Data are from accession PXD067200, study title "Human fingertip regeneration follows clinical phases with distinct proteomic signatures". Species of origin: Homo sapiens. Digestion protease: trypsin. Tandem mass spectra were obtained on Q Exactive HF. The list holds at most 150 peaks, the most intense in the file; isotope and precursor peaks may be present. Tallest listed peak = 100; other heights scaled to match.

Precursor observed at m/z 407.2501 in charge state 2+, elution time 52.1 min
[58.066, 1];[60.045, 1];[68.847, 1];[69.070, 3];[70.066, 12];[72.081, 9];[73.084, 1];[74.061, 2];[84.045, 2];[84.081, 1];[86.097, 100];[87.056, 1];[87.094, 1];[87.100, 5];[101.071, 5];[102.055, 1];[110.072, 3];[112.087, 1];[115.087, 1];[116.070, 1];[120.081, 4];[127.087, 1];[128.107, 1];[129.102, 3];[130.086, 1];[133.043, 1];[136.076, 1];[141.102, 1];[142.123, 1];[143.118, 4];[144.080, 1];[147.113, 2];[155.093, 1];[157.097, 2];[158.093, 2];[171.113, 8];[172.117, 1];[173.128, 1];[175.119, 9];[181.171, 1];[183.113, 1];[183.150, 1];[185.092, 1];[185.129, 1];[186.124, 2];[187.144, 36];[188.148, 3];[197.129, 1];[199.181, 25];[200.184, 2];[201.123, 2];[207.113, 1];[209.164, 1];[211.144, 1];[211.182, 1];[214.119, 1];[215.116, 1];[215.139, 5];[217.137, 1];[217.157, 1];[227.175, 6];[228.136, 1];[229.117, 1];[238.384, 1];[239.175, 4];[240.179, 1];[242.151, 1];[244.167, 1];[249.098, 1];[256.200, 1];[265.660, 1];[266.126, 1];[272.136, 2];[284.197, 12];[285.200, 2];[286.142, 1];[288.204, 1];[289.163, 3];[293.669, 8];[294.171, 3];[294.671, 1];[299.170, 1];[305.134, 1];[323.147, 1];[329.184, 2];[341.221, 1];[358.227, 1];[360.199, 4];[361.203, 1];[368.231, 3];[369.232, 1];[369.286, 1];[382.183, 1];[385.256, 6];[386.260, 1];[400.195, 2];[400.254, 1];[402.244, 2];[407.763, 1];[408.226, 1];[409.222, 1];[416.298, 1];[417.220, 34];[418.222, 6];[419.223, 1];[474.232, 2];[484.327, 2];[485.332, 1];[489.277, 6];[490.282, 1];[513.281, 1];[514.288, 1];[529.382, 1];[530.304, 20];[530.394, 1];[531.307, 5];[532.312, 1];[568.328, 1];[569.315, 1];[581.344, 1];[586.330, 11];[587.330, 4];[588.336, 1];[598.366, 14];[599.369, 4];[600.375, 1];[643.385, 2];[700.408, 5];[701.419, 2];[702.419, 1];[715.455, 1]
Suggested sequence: ILLGQNR - 0.55
Precursor neutral mass: 812.486 Da
Interpreted peaks: L/I immonium = 86.097; y3 = 417.220; a2 = 199.181; int(LLG) = 284.197; y1 = 175.119; int(LG) = 171.113; y3 13C = 418.222; b2 = 227.175; y6 = 700.408; L/I immonium 13C = 87.100; Q immonium = 101.071; int(LG-CO) = 143.118; y2 = 289.163; a2 13C = 200.184; y1-NH3 = 158.093; y2-NH3 = 272.136; int(LLG) 13C = 285.200; Q-NH3 immonium = 84.045; y3-NH3 = 400.195; R-NH3 immonium = 112.087; N immonium = 87.056; y3 13C2 = 419.223; b2-H2O = 209.164; int(LGQ) = 299.170; int(LG) 13C = 172.117